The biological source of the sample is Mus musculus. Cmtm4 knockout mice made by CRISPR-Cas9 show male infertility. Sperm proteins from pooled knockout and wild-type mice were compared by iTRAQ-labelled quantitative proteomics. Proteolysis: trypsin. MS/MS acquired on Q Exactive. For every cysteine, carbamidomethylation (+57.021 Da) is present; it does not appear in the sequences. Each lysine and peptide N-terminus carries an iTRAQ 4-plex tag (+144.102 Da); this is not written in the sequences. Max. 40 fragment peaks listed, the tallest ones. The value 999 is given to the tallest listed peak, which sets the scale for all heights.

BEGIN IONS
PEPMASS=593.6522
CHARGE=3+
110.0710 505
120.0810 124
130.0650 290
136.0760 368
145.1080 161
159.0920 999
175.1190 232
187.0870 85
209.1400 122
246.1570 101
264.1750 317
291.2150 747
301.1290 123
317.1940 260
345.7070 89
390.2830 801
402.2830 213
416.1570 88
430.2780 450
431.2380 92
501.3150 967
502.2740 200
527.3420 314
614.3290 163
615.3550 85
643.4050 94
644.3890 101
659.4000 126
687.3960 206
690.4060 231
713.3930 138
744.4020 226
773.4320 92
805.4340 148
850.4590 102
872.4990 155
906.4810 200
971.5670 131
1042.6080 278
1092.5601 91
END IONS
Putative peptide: TAIAWWTDYHVK (0.99)
Modifications: only the fixed ones | Formula: C80[13C]6H123N19[15N]2O20 | Calculated monoisotopic mass: 1777.9395 Da | Precursor error: -2.7 ppm | Matched intensity: 73% | Backbone bonds with an ion: 11 of 11 | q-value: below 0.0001 | Source protein: Cell cycle control protein 50B (Tmem30b, Q8BHG3) | Protein positions: 194-205 | Species: Mus musculus | Precursor neutral mass: 1777.935 Da | Order not shown by the fragments: none
Matched peaks:
mz,ion
110.0710,immonium H
136.0760,immonium Y
145.1080,intact tag
159.0920,immonium W
246.1570,b1
264.1750,y3++
291.2150,y1
301.1290,internal-YH
317.1940,b2
345.7070,y4++
390.2830,y2
402.2830,a3
416.1570,internal-DYH
430.2780,b3
501.3150,b4
527.3420,y3
659.4000,a5
687.3960,b5
690.4060,y4
805.4340,y5
906.4810,y6
1092.5601,y7